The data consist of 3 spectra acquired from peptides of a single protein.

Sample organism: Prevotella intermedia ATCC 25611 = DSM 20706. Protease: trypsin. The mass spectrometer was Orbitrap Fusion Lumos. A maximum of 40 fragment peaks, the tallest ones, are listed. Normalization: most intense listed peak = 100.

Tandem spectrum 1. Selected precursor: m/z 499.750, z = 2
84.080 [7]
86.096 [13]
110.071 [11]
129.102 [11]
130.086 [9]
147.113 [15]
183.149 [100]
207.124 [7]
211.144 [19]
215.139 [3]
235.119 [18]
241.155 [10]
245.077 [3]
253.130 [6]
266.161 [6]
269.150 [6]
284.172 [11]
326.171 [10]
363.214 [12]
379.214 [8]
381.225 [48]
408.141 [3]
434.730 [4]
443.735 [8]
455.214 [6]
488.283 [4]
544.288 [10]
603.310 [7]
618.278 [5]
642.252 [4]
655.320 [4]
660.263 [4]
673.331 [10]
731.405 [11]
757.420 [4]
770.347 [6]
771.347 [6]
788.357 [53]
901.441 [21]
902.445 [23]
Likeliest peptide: PIDEYPHK
Confidence in the match: 99%
Runners-up: nothing close
Ions assigned:
* 84.080 = immonium K-NH3
* 86.096 = immonium L/I
* 110.071 = immonium H
* 129.102 = y1-H2O+
* 130.086 = y1-NH3+
* 147.113 = y1+
* 183.149 = a2+
* 207.124 = internal PH-CO
* 211.144 = b2+
* 235.119 = internal PH
* 245.077 = internal DE
* 266.161 = y2-H2O+
* 284.172 = y2+
* 326.171 = b3+
* 363.214 = y3-H2O+
* 381.225 = y3+
* 408.141 = internal DEY
* 455.214 = b4+
* 544.288 = y4+
* 618.278 = b5+
* 655.320 = y5-H2O+
* 673.331 = y5+
* 770.347 = y6-H2O+
* 788.357 = y6+
* 901.441 = y7+
* 902.445 = y7+ M+1

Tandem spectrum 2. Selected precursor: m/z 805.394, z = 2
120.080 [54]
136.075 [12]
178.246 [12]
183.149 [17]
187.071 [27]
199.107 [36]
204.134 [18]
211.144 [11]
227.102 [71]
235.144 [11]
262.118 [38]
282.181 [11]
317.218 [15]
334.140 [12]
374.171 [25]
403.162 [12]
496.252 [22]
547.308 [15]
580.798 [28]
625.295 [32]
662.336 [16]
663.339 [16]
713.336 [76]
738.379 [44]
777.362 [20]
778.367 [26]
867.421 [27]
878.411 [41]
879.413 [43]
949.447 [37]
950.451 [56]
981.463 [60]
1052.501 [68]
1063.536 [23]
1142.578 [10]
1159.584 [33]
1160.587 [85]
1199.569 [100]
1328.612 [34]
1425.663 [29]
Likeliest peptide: LAPEFANELETYGR
Confidence in the match: 99%
Runners-up: nothing close
Ions assigned:
* 120.080 = immonium F
* 136.075 = immonium Y
* 199.107 = internal PE-CO
* 227.102 = internal PE
* 282.181 = b3+
* 374.171 = internal PEF
* 496.252 = y4+
* 625.295 = y5+
* 713.336 = y12++
* 738.379 = y6+
* 867.421 = y7+
* 981.463 = y8+
* 1052.501 = y9+
* 1199.569 = y10+
* 1328.612 = y11+
* 1425.663 = y12+

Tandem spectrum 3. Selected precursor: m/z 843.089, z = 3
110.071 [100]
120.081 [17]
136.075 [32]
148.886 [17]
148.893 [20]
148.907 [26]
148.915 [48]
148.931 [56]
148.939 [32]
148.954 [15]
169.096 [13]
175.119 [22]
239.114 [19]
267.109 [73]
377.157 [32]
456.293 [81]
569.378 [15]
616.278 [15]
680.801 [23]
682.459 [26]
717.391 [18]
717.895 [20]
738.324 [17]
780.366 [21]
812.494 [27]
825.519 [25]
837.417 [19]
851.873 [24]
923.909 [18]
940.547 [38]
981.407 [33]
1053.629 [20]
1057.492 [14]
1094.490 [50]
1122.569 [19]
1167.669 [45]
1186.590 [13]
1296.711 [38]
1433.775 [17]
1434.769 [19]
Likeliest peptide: HEQGWVDELHENLDE[Methyl]LIPAIR
Confidence in the match: 90%
Runners-up: nothing close
Ions assigned:
* 110.071 = immonium H
* 169.096 = internal PA
* 175.119 = y1+
* 239.114 = a2+
* 267.109 = b2+
* 377.157 = b3-H2O+
* 456.293 = y4+
* 569.378 = y5+
* 616.278 = b10++
* 680.801 = b11++
* 682.459 = y6+
* 717.391 = y12++
* 717.895 = y12++ M+1
* 825.519 = y7+
* 837.417 = p-NH3+++
* 851.873 = b14++
* 940.547 = y8+
* 981.407 = b8+
* 1053.629 = y9+
* 1094.490 = b9+
* 1122.569 = y19-NH3++
* 1167.669 = y10+
* 1186.590 = y20-H2O++
* 1296.711 = y11+
* 1433.775 = y12+
* 1434.769 = y12+ M+1

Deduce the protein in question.
Urocanate hydratase (hutU, A0A2A6EE48).

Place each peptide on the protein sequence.
LAPEFANELETYGR (62-75), PIDEYPHK (91-98), HEQGWVDELHENLDELIPAIR (280-300).

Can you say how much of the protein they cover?
The sequence coverage is 43 of 665 residues, equal to 6%.